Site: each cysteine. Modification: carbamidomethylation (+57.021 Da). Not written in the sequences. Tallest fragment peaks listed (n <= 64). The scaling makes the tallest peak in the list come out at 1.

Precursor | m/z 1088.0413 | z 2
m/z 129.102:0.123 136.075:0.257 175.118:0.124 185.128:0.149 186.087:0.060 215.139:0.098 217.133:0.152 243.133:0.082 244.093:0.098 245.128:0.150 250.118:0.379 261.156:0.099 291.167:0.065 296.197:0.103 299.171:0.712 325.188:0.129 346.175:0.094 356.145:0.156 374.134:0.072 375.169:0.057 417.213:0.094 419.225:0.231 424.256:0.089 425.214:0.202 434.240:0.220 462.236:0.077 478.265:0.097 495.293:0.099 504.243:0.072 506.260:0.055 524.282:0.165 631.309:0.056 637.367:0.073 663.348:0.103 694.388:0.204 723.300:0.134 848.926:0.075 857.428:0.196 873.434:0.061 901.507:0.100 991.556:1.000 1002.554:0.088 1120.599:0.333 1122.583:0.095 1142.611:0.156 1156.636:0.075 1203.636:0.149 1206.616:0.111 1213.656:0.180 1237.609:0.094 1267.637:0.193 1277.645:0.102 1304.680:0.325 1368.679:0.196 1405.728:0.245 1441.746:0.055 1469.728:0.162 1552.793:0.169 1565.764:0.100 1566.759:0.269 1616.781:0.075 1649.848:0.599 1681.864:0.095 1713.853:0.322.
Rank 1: IANYPFTTM[Oxidation]EPSLGIVSYR
Estimated probability: 99%
Formula: C99H151N23O30S | Monoisotopic mass: 2174.0718 Da | Explained intensity: 62% | Bonds covered: 13 of 18 | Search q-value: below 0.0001 | Measured neutral mass: 2174.068 Da | Stretches of unproven order: I1-A2, P5-F6, P11-L13, S17-Y18
Annotated peaks: 136.075 is imm(Y), 175.118 is y1, 185.128 is b2, 186.087 is internal-AN, 217.133 is internal-PF-CO, 245.128 is internal-PF, 299.171 is b3, 346.175 is internal-PFT, 375.169 is internal-NYP, 425.214 is y3, 434.240 is a4, 462.236 is b4, 524.282 is y4, 637.367 is y5, 694.388 is y6, 723.300 is internal-PFTTM[Oxidation]E, 857.428 is y15²⁺, 991.556 is y9, 1120.599 is y10, 1203.636 is y11-CH4SO, 1267.637 is y11, 1304.680 is y12-CH4SO, 1368.679 is y12, 1405.728 is y13-CH4SO, 1469.728 is y13, 1552.793 is y14-CH4SO, 1649.848 is y15-CH4SO, 1713.853 is y15
Looks chimeric with: NPIVALPETFSDVSDRWVK/2 at m/z 1087.06, with 325.188 is b3, 424.256 is b4, 495.293 is b5, 1565.764 is y13

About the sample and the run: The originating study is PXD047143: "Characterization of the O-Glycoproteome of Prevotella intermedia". The sample comes from Prevotella intermedia ATCC 25611 = DSM 20706. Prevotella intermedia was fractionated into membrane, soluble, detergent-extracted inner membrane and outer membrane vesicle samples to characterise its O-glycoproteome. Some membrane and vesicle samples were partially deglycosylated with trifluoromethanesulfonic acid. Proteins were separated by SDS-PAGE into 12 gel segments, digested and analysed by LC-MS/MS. Sample details: strain: ATCC 25611. Enzyme: trypsin. Data were collected on Orbitrap Fusion Lumos.